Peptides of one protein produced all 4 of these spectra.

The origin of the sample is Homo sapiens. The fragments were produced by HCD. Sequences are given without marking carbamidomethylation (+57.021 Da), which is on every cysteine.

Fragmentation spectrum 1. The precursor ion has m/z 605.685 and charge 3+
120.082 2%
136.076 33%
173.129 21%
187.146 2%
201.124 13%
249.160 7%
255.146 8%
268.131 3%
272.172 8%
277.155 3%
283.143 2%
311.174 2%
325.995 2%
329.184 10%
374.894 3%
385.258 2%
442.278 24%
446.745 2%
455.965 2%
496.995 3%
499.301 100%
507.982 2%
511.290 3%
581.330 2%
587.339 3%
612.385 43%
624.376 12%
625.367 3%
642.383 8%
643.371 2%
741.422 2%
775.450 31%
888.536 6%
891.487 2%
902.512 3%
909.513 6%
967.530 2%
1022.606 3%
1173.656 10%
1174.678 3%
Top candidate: TVQLSLPSTLYLGGLPR
Probability correct: 99%
Peak annotations: 272.172 (y2), 385.258 (y3), 442.278 (y4), 499.301 (y5), 612.385 (y6), 775.450 (y7), 888.536 (y8), 587.339 (y11(2+)), 201.124 (b2), 329.184 (b3), 642.383 (b6), 255.146 (y2-17), 311.174 (b3-18), 511.290 (b5-18), 624.376 (b6-18), 909.513 (b9-18), 173.129 (a2), 249.160 (int LY-28), 277.155 (int LY), 136.076 (imm. Y)

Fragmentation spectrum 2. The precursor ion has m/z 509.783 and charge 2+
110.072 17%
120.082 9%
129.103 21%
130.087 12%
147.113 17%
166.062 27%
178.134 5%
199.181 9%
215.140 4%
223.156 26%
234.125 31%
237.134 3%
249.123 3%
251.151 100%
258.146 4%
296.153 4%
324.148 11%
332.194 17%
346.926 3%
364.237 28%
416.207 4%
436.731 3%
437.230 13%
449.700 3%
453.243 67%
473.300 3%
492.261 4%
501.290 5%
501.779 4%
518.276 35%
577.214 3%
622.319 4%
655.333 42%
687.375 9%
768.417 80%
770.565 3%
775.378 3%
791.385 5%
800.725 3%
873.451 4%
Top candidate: LHLHWGQK
Probability correct: 99%
Peak annotations: 147.113 (y1), 332.194 (y3), 518.276 (y4), 655.333 (y5), 768.417 (y6), 453.243 (y7(2+)), 251.151 (b2), 364.237 (b3), 501.290 (b4), 687.375 (b5), 436.731 (b7(2+)), 129.103 (y1-18), 130.087 (y1-17), 258.146 (y2-17), 223.156 (a2), 473.300 (a4), 296.153 (int HW-28), 324.148 (int HW), 437.230 (int LHW), 110.072 (imm. H)

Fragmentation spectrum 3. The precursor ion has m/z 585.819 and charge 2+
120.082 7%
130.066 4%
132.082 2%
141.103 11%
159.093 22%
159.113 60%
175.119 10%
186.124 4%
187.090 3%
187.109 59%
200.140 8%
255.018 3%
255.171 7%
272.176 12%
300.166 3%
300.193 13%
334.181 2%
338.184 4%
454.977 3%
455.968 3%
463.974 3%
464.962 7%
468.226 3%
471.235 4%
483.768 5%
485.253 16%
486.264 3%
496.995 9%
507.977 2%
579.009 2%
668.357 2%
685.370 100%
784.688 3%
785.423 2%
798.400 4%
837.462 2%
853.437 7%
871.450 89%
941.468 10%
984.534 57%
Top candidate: SVLWTVFYR
Probability correct: 99%
Peak annotations: 175.119 (y1), 338.184 (y2), 485.253 (y3), 685.370 (y5), 871.450 (y6), 984.534 (y7), 187.109 (b2), 300.193 (b3), 468.226 (y3-17), 334.181 (y5-18(2+)), 853.437 (y6-18), 483.768 (y7-18(2+)), 159.113 (a2), 120.082 (imm. F), 159.093 (imm. W)

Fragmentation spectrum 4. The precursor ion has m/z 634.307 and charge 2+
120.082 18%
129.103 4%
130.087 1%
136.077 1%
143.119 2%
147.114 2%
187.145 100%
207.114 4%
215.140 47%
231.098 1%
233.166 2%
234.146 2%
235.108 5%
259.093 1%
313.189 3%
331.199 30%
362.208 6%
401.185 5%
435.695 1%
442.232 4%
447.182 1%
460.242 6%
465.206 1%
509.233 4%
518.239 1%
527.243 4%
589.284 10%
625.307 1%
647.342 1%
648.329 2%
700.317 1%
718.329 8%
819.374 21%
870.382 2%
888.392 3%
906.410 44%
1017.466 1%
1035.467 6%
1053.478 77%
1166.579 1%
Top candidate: TLFSTEEEPSK
Probability correct: 99%
Peak annotations: 147.114 (y1), 234.146 (y2), 331.199 (y3), 460.242 (y4), 589.284 (y5), 718.329 (y6), 819.374 (y7), 906.410 (y8), 1053.478 (y9), 527.243 (y9(2+)), 215.140 (b2), 362.208 (b3), 129.103 (y1-18), 130.087 (y1-17), 313.189 (y3-18), 442.232 (y4-18), 700.317 (y6-18), 401.185 (y7-18(2+)), 888.392 (y8-18), 1035.467 (y9-18), 518.239 (y9-18(2+)), 187.145 (a2), 625.307 (prec-18(2+)), 207.114 (int FS-28), 231.098 (int TE), 235.108 (int FS), 259.093 (int EE), 120.082 (imm. F)

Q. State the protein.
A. Carbonic anhydrase 14 (CA14, Q9ULX7).

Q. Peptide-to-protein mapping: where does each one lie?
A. TVQLSLPSTLYLGGLPR (85-101), LHLHWGQK (108-115), SVLWTVFYR (224-232), TLFSTEEEPSK (247-257).

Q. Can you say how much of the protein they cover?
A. The covered part amounts to 45 of 337 residues (13%).